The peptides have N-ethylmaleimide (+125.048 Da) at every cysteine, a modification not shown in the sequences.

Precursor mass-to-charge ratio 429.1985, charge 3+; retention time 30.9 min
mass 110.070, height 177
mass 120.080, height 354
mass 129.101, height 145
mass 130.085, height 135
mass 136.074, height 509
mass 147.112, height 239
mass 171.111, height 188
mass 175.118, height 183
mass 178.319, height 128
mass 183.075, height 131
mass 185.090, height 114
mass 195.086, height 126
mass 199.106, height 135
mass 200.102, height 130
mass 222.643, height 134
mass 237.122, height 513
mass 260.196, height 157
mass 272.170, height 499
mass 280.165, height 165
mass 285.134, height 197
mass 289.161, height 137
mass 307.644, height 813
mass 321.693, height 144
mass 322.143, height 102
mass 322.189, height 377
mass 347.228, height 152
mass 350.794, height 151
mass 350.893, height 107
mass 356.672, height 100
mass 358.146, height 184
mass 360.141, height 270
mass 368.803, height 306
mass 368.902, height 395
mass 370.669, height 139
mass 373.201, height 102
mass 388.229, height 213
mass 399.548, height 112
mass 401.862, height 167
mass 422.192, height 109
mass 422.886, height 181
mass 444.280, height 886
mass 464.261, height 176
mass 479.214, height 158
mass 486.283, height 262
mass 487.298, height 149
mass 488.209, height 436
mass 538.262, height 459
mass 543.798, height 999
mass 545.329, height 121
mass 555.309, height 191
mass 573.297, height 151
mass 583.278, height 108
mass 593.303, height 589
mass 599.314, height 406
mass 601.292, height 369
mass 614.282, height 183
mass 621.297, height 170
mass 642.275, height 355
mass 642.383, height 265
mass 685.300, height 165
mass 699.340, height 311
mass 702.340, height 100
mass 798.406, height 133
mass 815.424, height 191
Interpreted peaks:
175.118	y1
322.189	y2
538.262	y4
685.300	y5
488.209	b4
601.292	b5
621.297	y5-CH4SO
583.278	b5-H2O
573.297	a5
120.080	imm(F)
Candidate: ERDSIM(+15.99)SEFR
Est. probability: 98%
Other candidates: none
Elemental formula: C52H84N16O20S
Calculated mass: 1284.5769 Da
Bonds covered: 5 of 9
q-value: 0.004
Order taken from the database: E1-S4, S7-E8
Another precursor seems to contribute: FHHGYPTPSLK, charge 3, m/z 428.55; its peaks: y1 147.112, y2 260.196, b2 285.134, y3 347.228, b3 422.192, y4 444.280, b4 479.214, y5 545.329, b5 642.275, y6 642.383

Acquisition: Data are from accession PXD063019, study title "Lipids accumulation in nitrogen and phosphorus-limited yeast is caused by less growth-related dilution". Species in the dataset: Yarrowia lipolytica and Rhodotorula toruloides. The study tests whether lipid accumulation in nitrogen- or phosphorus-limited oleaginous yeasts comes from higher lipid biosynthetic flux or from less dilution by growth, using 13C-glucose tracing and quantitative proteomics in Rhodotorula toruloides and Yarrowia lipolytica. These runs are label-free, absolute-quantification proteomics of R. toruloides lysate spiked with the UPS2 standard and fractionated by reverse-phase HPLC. The sample: strain: IFO0880; material: cells; method: label-free data-dependent acquisition, Orbitrap Fusion Lumos. Protein digestion was performed with trypsin. Ions fragmented via HCD.